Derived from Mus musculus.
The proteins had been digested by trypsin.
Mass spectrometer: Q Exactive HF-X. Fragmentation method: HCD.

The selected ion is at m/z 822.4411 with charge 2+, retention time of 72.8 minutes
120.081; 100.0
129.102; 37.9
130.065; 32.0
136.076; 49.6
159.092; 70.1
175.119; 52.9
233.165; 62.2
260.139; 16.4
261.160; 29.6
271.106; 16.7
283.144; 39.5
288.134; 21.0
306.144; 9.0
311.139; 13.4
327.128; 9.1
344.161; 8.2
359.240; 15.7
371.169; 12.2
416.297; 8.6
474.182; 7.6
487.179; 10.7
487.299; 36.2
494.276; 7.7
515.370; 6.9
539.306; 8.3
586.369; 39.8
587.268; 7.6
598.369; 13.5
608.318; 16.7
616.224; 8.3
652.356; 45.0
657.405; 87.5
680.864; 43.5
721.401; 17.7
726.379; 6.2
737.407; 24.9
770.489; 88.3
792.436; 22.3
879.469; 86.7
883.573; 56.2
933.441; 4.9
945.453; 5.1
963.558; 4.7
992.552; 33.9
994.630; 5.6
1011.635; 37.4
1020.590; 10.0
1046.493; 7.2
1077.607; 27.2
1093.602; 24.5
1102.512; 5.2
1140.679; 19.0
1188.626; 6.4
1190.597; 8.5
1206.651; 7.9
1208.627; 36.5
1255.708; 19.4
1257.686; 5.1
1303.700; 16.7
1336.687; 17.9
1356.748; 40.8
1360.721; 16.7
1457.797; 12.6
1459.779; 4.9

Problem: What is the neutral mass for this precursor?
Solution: 1642.868 Da [(m/z − 1.00728) × 2].

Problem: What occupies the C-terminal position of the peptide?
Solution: R = arginine.

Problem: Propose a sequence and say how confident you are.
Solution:
1. WTTDEQLLAVQAIR	very high

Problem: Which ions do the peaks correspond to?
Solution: 770.49: y7, 657.41: y6, 159.09: immonium W, 883.57: y8, 175.12: y1, 1356.75: y12, 586.37: y5, 1011.64: y9, 487.30: y4, 288.13: b2, 1255.71: y11, 1140.68: y10, 260.14: a2, 359.24: y3, 1457.80: y13, 371.17: b3-H2O, 474.18: internal TDEQ

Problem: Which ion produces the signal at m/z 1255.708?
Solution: m/z 1255.708 represents y11, namely the last 11 residues (DEQLLAVQAIR), charge 1+.

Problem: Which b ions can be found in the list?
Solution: b2.

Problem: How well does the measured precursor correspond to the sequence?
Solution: Referenced to the computed m/z of 822.4412, the error is -0.1 ppm.

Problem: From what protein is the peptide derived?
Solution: REST corepressor 2 (Rcor2, Q8C796), residues 332 to 345.